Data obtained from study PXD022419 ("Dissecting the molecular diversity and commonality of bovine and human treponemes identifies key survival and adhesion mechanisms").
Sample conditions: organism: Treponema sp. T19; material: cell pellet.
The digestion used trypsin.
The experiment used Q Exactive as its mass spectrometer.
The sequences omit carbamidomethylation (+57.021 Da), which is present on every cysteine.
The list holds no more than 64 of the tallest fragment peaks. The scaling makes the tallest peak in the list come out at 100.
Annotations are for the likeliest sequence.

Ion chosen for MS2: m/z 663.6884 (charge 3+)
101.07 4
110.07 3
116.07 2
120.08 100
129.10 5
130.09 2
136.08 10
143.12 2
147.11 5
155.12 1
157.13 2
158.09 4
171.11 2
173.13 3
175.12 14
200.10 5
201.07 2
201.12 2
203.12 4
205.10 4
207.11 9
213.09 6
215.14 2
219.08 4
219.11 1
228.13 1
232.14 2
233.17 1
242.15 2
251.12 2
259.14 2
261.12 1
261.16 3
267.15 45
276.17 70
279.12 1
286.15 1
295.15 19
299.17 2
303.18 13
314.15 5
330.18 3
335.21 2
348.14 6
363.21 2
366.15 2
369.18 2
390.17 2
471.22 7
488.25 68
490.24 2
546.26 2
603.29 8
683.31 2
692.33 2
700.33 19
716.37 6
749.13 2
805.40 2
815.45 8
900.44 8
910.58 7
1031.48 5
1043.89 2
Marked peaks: y1 at 175.12, y2 at 303.18, y4 at 546.26, y5 at 603.29, y6 at 716.37, y7 at 815.45, b2 at 242.15, b6 at 692.33, b7 at 805.40, y1-NH3 at 158.09, y2-NH3 at 286.15, internal QAV at 299.17, imm Q at 101.07, imm F at 120.08
Top hit: LQESSFIAQAVVLGQDQR
ID confidence: very strong
Mods: none
Monoisotopic mass: 1988.0327 Da
Precursor error: +5.4 ppm
From protein: AMP-dependent synthetase/ligase domain-containing protein (HMPREF9195_01413, A0AA87NQJ2)
Measured neutral mass: 1988.043 Da
Residues the ladder does not order: L1-Q2, E3-F6, A8-V11, Q15-D16